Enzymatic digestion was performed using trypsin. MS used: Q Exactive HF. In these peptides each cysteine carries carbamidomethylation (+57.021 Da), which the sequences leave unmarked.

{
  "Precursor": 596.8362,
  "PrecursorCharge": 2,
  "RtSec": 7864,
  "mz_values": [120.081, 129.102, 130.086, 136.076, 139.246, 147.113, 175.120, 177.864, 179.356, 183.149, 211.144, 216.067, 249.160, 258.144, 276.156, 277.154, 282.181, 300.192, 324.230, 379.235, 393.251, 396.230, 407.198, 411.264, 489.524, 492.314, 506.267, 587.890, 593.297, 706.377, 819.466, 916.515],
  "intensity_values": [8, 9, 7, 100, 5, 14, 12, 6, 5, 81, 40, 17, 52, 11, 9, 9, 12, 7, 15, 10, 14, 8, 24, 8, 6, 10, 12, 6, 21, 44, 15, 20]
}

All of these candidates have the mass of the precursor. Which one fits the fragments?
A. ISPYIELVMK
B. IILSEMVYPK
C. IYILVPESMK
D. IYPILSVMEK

Option D.

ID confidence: very high
Peak assignments: y(1) (147.113), y(2) (276.156), y(3) (407.198), y(4) (506.267), y(5) (593.297), y(6) (706.377), y(7) (819.466), y(8) (916.515), b(2) (277.154), y(1)-H2O (129.102), y(1)-NH3 (130.086), y(2)-H2O (258.144), a(2) (249.160), int. PI-CO (183.149), int. PI (211.144), int. LSV-H2O (282.181), int. LSV (300.192), int. PIL (324.230), int. PILS (411.264), Y immonium (136.076)